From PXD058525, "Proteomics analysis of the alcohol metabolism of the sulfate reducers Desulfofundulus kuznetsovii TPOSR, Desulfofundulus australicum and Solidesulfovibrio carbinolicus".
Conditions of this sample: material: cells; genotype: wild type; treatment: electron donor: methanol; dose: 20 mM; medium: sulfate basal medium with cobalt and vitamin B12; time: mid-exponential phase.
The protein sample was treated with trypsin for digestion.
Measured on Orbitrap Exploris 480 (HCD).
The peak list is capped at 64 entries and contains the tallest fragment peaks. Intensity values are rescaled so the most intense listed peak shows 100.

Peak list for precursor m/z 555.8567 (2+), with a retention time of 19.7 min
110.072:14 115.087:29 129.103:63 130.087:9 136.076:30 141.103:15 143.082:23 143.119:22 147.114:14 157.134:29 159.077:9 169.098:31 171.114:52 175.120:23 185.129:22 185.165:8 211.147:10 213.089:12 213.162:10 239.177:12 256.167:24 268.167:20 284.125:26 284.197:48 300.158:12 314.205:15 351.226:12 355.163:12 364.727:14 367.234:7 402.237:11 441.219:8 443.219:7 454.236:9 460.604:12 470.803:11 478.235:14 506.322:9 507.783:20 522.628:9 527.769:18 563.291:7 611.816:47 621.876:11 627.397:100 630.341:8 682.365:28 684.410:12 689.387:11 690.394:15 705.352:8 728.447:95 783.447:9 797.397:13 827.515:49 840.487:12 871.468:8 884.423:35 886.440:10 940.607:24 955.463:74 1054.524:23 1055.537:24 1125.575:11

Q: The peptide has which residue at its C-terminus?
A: Arginine, R.

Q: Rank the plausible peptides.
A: VALVTPLGGKR, probability 0.99

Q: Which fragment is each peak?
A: 143.119 is a2, 171.114 is b2, 175.120 is y1, 268.167 is internal-PLG, 284.197 is b3, 314.205 is y6++, 364.727 is y7++, 470.803 is y9++, 506.322 is y10++, 627.397 is y6, 728.447 is y7, 827.515 is y8, 940.607 is y9
Probable co-eluting peptide: AALADPAVASDGHELAR (3+), giving 143.082 is b2, 256.167 is b3, 682.365 is y6, 797.397 is y7, 884.423 is y8, 955.463 is y9, 1125.575 is y11